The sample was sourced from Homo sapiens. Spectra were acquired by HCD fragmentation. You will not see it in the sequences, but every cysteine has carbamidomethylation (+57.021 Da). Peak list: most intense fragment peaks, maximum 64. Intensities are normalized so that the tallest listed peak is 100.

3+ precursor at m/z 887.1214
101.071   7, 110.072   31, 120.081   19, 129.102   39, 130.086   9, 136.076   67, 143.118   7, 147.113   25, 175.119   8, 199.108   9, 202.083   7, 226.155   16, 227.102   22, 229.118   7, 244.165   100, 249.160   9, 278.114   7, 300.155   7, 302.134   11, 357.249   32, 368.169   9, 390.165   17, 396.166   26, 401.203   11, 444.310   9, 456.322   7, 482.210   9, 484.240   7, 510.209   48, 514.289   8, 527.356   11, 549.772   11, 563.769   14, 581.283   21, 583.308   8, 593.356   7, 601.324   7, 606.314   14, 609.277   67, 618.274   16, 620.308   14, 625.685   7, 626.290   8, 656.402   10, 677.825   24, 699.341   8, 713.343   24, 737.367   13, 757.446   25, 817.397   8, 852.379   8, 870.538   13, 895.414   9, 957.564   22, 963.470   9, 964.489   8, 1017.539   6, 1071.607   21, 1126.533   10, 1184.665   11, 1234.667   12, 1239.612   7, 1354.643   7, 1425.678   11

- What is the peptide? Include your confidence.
  (pyro)-QFHNVKPEYLDAYNSLTEAVLPK
P(correct): 99%

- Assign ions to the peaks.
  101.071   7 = immonium Q, 110.072   31 = immonium H, 120.081   19 = immonium F, 129.102   39 = y1-H2O+, 130.086   9 = y1-NH3+, 136.076   67 = immonium Y, 143.118   7 = ?, 147.113   25 = y1+, 175.119   8 = ?, 199.108   9 = PE-CO internal, 202.083   7 = NS internal, 226.155   16 = y2-H2O+, 227.102   22 = PE internal, 229.118   7 = LD internal, 244.165   100 = y2+, 249.160   9 = ?, 278.114   7 = YN internal, 300.155   7 = LDA internal, 302.134   11 = TEA internal, 357.249   32 = y3+, 368.169   9 = a3+, 390.165   17 = PEY internal, 396.166   26 = b3+, 401.203   11 = TEAV internal, 444.310   9 = ?, 456.322   7 = y4+, 482.210   9 = ?, 484.240   7 = ?, 510.209   48 = b4+, 514.289   8 = ?, 527.356   11 = y5+, 549.772   11 = ?, 563.769   14 = b9++, 581.283   21 = a5+, 583.308   8 = ?, 593.356   7 = ?, 601.324   7 = ?, 606.314   14 = ?, 609.277   67 = b5+, 618.274   16 = PEYLD internal, 620.308   14 = b10++, 625.685   7 = ?, 626.290   8 = ?, 656.402   10 = y6+, 677.825   24 = b11++, 699.341   8 = ?, 713.343   24 = b12++, 737.367   13 = b6+, 757.446   25 = y7+, 817.397   8 = b7-NH3+, 852.379   8 = ?, 870.538   13 = y8+, 895.414   9 = b15++, 957.564   22 = y9+, 963.470   9 = b8+, 964.489   8 = ?, 1017.539   6 = ?, 1071.607   21 = y10+, 1126.533   10 = b9+, 1184.665   11 = ?, 1234.667   12 = y11+, 1239.612   7 = b10+, 1354.643   7 = b11+, 1425.678   11 = b12+

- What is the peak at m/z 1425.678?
  The ion observed at m/z 1425.678 is b12+. It represents the first 12 residues (QFHNVKPEYLDA), charge 1+.

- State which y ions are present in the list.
  y1, y2, y3, y4, y5, y6, y7, y8, y9, y10 and y11.